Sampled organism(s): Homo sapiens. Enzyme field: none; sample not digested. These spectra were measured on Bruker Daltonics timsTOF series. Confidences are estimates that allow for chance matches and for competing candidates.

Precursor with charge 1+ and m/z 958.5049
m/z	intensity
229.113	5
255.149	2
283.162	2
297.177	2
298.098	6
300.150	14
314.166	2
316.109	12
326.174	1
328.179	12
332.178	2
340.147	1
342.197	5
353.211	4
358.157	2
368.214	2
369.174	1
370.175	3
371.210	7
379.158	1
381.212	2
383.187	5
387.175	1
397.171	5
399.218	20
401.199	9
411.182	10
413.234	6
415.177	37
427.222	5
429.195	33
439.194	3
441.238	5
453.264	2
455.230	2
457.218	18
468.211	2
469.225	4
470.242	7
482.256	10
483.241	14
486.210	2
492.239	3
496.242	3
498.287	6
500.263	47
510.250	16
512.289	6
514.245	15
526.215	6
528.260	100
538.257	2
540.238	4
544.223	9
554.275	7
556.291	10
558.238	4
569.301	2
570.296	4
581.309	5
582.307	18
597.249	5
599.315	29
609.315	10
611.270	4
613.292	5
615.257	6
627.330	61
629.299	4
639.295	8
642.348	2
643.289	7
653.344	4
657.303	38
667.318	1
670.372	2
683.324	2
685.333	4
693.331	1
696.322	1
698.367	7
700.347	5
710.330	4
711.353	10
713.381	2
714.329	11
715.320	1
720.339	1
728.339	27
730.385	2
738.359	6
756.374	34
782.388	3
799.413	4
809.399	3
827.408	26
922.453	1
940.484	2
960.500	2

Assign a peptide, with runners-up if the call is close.
- VEADLVEAL - 0.99

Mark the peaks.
{"229.113": "b2", "298.098": "internal EAD-H2O", "300.150": "b3", "314.166": "y3-H2O", "316.109": "internal EAD", "328.179": "internal DLV", "332.178": "y3", "342.197": "internal LVE", "397.171": "b4-H2O", "399.218": "internal ADLV", "413.234": "y4-H2O", "415.177": "b4", "429.195": "internal EADL", "457.218": "internal DLVE", "500.263": "a5", "510.250": "b5-H2O", "528.260": "b5", "609.315": "b6-H2O", "627.330": "b6", "730.385": "y7", "738.359": "b7-H2O", "756.374": "b7", "799.413": "a8", "809.399": "b8-H2O", "827.408": "b8", "940.484": "p-H2O"}

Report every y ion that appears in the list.
y3 and y7.

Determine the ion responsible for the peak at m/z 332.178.
m/z 332.178 is due to y3, that is, the last 3 residues (EAL), charge 1+.

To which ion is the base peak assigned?
m/z: 528.260 | Ion: b5 | Description: the first 5 residues (VEADL), charge 1+

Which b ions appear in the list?
b2, b3, b4, b5, b6, b7 and b8.